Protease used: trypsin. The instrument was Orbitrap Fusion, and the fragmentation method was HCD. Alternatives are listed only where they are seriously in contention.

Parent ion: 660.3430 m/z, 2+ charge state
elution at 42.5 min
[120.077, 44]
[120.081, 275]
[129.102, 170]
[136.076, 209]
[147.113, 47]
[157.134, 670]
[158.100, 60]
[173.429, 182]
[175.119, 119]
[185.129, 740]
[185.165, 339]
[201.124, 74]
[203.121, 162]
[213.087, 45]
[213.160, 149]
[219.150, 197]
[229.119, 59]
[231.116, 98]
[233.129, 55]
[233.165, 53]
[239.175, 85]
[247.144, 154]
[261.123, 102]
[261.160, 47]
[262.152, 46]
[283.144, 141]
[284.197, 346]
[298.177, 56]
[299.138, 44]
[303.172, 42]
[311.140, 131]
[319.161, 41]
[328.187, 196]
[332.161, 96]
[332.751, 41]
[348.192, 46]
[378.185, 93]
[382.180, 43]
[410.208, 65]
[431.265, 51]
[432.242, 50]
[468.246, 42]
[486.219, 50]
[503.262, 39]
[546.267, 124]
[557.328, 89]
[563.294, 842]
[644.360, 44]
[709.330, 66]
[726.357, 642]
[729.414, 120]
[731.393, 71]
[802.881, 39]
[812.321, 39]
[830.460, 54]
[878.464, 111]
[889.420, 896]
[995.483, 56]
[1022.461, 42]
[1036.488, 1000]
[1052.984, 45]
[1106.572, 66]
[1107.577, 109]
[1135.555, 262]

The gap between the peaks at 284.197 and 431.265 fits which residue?
Between the peaks lies a gap of 147.068, matching phenylalanine (F), for which the residue mass is 147.068.

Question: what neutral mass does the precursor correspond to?
1318.671 Da, calculated as (m/z − 1.00728) × 2.

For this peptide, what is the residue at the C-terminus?
Arginine (R).

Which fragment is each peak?
120.08 -> imm F; 136.08 -> imm Y; 157.13 -> a2; 175.12 -> y1; 185.13 -> b2; 219.15 -> internal-VF-CO; 233.13 -> internal-YP-CO; 247.14 -> internal-VF; 261.12 -> internal-YP; 283.14 -> internal-FY-CO; 284.20 -> b3; 311.14 -> internal-FY; 332.16 -> internal-PYA; 410.21 -> internal-VFY; 431.27 -> b4; 546.27 -> y5-NH3; 563.29 -> y5; 709.33 -> y6-NH3; 726.36 -> y6; 889.42 -> y7; 1036.49 -> y8; 1135.56 -> y9

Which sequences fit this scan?
#1 ALVFYYPYAGR (confident)
Further peaks fit a co-eluting peptide: VIDLFSSPDVVK, 2+, precursor 659.87. Ions: 147.11 -> y1; 213.16 -> b2; 328.19 -> b3; 557.33 -> y5; 644.36 -> y6; 731.39 -> y7; 878.46 -> y8; 1106.57 -> y10